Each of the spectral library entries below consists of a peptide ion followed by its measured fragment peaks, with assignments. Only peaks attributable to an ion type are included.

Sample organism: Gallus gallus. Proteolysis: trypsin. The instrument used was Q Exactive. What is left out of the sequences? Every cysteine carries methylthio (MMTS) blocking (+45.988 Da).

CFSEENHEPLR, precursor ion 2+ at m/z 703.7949
102.056[3726] immonium E|110.072[2350] immonium H|120.081[2593] immonium F|175.119[4270] y1|
269.078[10000] a2|297.073[2457] b2|366.096[1042] b3-H2O|385.256[7284] y3|
447.725[1418] y7(2+)|514.299[2550] y4|555.764[4131] y9(2+)|629.300[1321] y10(2+)|
651.358[2645] y5|765.404[2870] y6|894.439[4395] y7|1023.496[1749] y8|
1110.519[7304] y9
Reliability: near certain, 99%